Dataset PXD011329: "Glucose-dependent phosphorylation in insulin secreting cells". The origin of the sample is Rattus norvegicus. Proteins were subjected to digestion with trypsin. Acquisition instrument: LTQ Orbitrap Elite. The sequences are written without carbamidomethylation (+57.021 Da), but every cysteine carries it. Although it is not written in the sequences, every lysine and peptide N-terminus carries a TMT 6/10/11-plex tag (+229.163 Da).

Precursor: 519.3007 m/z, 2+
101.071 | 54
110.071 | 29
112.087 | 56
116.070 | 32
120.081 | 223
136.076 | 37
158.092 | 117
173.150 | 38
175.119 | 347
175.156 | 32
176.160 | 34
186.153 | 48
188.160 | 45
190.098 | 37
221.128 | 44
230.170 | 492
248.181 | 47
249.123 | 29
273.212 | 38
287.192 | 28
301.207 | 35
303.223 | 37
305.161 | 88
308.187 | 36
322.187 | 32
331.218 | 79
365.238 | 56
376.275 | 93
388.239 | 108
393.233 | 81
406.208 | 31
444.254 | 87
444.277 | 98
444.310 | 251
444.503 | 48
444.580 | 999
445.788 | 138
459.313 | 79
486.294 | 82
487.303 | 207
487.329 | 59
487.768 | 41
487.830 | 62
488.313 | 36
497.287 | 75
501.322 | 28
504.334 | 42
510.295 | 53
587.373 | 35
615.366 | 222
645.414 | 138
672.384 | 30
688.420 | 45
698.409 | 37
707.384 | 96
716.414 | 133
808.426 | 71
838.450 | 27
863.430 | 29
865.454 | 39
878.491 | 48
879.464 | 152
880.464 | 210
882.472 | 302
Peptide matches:
1. TGVQTFR | 99%
Elemental formula: C43[13C]4H77N12[15N]O13
Theoretical neutral mass: 1036.5868 Da
Precursor mass error: +0.0 ppm
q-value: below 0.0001
Measured neutral mass: 1036.587 Da
Peak assignments: tag ion (230.170); y1 (175.119); immonium F (120.081); b4 (615.366); b3 (487.303); b5 (716.414); y1-NH3 (158.092); b2 (388.239); y6 (707.384); y2-NH3 (305.161); a3 (459.313); b1 (331.218); immonium R-NH3 (112.087); immonium Q (101.071); p-H2O^2+ (510.295); a5 (688.420); a1 (303.223); b5-H2O (698.409); a4 (587.373); y2 (322.187); y3-NH3 (406.208)